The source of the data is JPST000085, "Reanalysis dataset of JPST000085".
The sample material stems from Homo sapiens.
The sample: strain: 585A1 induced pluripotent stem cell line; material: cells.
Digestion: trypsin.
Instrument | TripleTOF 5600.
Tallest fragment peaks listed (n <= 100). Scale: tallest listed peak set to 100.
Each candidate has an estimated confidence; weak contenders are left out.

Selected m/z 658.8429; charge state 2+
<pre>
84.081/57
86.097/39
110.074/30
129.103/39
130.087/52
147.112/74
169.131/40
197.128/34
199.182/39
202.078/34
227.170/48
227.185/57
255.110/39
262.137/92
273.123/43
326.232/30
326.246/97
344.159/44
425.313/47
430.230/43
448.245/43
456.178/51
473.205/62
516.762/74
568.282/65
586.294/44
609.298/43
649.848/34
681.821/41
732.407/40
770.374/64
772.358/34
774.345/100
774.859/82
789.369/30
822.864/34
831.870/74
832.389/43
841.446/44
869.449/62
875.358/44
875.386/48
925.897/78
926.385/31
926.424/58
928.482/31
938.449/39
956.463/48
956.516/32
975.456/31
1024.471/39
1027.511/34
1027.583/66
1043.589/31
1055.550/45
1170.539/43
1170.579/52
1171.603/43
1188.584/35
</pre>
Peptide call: LC[+57.0215]RPWGVSVDK
Estimated probability: 0.99
Modifications: carbamidomethylation on C2
Calculated monoisotopic mass: 1315.6707 Da
Share of listed intensity explained: 28%
Bond coverage: 6 of 10
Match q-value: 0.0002
From protein: E3 ubiquitin-protein ligase TRIM71 (TRIM71, Q2Q1W2)
Labelled peaks: 147.112: y1 +K, 262.137: y2 +D, 448.245: y4 +SV, 430.230: b3 +LC[+57.0215]R, 770.374: b6 +PWG, 869.449: b7 +V, 956.463: b8 +S, 1055.550: b9 +V, 1170.579: b10 +D, 129.103: y1-H2O, 130.087: y1-NH3, 938.449: b8-H2O, 928.482: a8, 649.848: parent-H2O 2+, 84.081: Imm-K-NH3, 86.097: Imm-L/I